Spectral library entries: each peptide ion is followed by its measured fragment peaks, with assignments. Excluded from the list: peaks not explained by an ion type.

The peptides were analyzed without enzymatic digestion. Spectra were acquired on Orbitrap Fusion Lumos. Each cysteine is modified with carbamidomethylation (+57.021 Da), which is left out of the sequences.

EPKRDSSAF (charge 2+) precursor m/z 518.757
120.081, 209 [immonium F]
166.086, 480 [y1]
237.123, 170 [y2]
608.314, 189 [b5-H2O]
682.314, 113 [y6]
695.345, 252 [b6-H2O]
782.378, 453 [b7-H2O]
800.388, 41 [b7]
810.409, 174 [y7]
843.430, 70 [a8]
853.414, 1000 [b8-H2O]
871.424, 476 [b8]
907.457, 731 [y8]
Probability correct: 0.99

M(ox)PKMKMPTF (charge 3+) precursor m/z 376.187
120.081, 1000 [immonium F]
166.086, 426 [y1]
181.097, 66 [b2-CH4SO]
217.100, 22 [a2]
245.095, 15 [b2]
249.122, 25 [y2-H2O]
267.133, 31 [y2]
309.191, 27 [b3-CH4SO]
364.185, 34 [y3]
382.186, 35 [b6++]
391.183, 28 [internal MKM]
440.231, 62 [b4-CH4SO]
458.243, 12 [internal KMPT]
485.290, 13 [internal PKMK]
486.219, 11 [b4-H2O]
504.230, 40 [b4]
568.327, 31 [b5-CH4SO]
616.331, 31 [internal PKMKM]
632.327, 23 [b5]
699.366, 214 [b6-CH4SO]
713.383, 24 [internal PKMKMP]
745.359, 90 [b6-H2O]
763.370, 35 [b6]
796.417, 63 [b7-CH4SO]
897.467, 49 [b8-CH4SO]
Probability correct: 0.90
Next best: MPKM(ox)KMPTF | 0.10

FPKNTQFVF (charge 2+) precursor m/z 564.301
101.071, 10 [immonium Q]
120.081, 482 [immonium F]
166.086, 176 [y1]
217.134, 41 [a2]
226.154, 23 [internal PK]
245.128, 29 [b2]
247.143, 39 [y2-H2O]
265.154, 119 [y2]
349.683, 14 [b6-H2O++]
373.223, 22 [b3]
423.217, 35 [b7-H2O++]
487.265, 28 [b4]
491.223, 20 [internal NTQF]
569.302, 30 [internal PKNTQ]
588.313, 46 [b5]
688.379, 113 [a6]
698.361, 44 [b6-H2O]
699.348, 118 [b6-NH3]
716.371, 616 [b6]
835.445, 326 [a7]
845.430, 51 [b7-H2O]
846.414, 294 [b7-NH3]
863.438, 1000 [b7]
866.438, 20 [y7-NH3]
883.461, 33 [y7]
944.494, 14 [b8-H2O]
945.481, 46 [b8-NH3]
962.507, 193 [b8]
980.509, 73 [y8]
Probability correct: 0.99